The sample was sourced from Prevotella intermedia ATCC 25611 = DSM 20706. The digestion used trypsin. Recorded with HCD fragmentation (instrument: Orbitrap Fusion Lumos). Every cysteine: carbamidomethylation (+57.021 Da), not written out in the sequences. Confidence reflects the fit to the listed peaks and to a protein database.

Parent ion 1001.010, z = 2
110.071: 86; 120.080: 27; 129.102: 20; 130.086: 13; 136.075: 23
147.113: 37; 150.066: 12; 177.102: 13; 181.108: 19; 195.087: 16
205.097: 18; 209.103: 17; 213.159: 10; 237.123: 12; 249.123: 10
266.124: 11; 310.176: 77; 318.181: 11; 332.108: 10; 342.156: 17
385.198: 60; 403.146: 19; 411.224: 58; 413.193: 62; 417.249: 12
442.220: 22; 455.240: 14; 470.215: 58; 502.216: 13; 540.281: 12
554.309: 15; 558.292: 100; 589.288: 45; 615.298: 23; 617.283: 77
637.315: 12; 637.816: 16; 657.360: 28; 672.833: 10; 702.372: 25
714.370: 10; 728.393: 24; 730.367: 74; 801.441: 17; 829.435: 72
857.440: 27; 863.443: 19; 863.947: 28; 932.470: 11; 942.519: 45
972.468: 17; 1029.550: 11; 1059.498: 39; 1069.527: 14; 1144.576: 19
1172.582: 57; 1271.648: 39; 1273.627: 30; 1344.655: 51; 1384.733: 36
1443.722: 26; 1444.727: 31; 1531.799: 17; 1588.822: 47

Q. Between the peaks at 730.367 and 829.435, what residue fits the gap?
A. Gap 99.068: valine (V), residue mass 99.068.

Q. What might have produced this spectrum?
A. GFAHGFLVLSDEAVFTYK (99%)

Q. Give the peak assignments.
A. 558.292 [y4] | 110.071 [Imm-H] | 617.283 [b6] | 310.176 [y2] | 730.367 [b7] | 829.435 [b8] | 413.193 [b4] | 385.198 [a4] | 411.224 [y3] | 470.215 [b5] | 1172.582 [y10] | 1344.655 [b13] | 1588.822 [y14] | 589.288 [a6] | 942.519 [b9] | 1059.498 [y9] | 1271.648 [y11] | 147.113 [y1] | 1384.733 [y12] | 1444.727 [b14 isotope] | 1273.627 [b12] | 657.360 [y5] | 863.947 [y15^2 isotope] | 857.440 [y7] | 120.080 [Imm-F] | 1443.722 [b14] | 702.372 [a7] | 728.393 [y6] | 136.075 [Imm-Y] | 442.220 [a5] | 129.102 [y1-18] | 181.108 [internal AH-28] | 863.443 [y15^2] | 1144.576 [b11] | 403.146 [internal SDEA] | 205.097 [b2] | 972.468 [y8] | 209.103 [internal AH] | 801.441 [a8] | 1531.799 [y13] | 342.156 [internal HGF] | 195.087 [internal HG] | 637.816 [b12^2 isotope] | 455.240 [internal HGFL] | 130.086 [y1-17] | 177.102 [a2] | 417.249 [internal GFLV] | 637.315 [b12^2] | 540.281 [y4-18] | 1029.550 [b10] | 266.124 [internal AHG] | 318.181 [internal GFL] | 672.833 [b13^2] | 213.159 [internal LV] | 249.123 [internal FT] | 332.108 [internal SDE]

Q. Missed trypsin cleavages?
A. No missed cleavages.